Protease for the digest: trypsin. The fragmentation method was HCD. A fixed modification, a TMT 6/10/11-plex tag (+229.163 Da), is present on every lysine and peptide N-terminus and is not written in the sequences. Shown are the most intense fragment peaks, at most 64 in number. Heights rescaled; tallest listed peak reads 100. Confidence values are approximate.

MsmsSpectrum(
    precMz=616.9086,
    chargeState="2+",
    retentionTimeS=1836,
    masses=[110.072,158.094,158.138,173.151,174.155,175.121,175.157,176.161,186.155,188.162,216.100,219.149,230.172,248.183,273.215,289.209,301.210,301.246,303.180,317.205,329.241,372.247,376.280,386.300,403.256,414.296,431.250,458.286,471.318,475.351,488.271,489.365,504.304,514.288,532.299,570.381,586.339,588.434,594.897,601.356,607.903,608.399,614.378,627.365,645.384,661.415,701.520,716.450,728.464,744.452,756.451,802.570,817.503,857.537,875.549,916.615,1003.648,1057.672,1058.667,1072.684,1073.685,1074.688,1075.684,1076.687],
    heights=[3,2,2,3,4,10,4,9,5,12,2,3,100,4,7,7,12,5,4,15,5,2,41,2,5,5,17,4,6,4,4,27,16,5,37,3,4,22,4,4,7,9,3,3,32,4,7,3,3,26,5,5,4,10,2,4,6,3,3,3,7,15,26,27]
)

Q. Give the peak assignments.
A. y1 +K (376.28), y2 +L (489.37), y3 +V (588.43), y4 +I (701.52), y5 +T (802.57), y6 +N (916.62), b1 +S (317.21), b2 +N (431.25), b3 +T (532.30), b4 +I (645.38), b5 +V (744.45), b6 +L (857.54), b3-H2O (514.29), a1 (289.21), a2 (403.26), a3 (504.30), p-H2O^2 (607.90), p-NH3^2 (608.40), internal NT (216.10), whole tag (230.17)

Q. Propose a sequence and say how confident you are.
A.
- SNTIVLK [secure, 99%]